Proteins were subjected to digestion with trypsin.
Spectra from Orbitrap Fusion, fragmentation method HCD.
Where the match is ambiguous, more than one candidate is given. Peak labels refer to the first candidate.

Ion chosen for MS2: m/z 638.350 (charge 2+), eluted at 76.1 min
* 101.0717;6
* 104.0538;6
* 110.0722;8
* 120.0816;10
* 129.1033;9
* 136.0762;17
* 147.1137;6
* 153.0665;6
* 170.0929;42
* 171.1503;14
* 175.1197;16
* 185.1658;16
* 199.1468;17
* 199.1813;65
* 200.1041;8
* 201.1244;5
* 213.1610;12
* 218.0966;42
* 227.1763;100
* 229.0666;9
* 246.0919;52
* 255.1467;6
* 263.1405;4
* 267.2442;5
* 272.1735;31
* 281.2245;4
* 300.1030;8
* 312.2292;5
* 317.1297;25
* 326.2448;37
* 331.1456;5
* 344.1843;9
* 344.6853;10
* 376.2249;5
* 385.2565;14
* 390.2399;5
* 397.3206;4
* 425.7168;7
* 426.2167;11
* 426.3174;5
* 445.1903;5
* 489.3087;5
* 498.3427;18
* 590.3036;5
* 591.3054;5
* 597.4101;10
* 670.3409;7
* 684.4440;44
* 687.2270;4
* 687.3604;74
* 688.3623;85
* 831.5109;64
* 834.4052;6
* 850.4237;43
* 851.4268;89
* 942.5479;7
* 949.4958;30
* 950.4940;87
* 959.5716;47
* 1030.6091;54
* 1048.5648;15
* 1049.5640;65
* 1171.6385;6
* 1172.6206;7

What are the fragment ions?
175.12: y1 +R
272.17: y2 +P
385.26: y3 +L
498.34: y4 +L
597.41: y5 +V
684.44: y6 +S
831.51: y7 +F
959.57: y8 +Q
1030.61: y9 +A
246.09: b2 +NM
317.13: b3 +A
445.19: b4 +Q
255.15: y2-NH3
942.55: y8-NH3
229.07: b2-NH3
300.10: b3-NH3
218.10: a2
331.15: int. MAQ
101.07: imm Q
104.05: imm M
120.08: imm F

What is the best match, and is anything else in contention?
NMAQFSVLLPR [99%]
Probable co-eluting peptide: LLVVYPWTQR [z=2] - b2 227.18, b3 326.24, y4 590.30, y5 687.36, y6 850.42, y7 949.50, y8 1048.56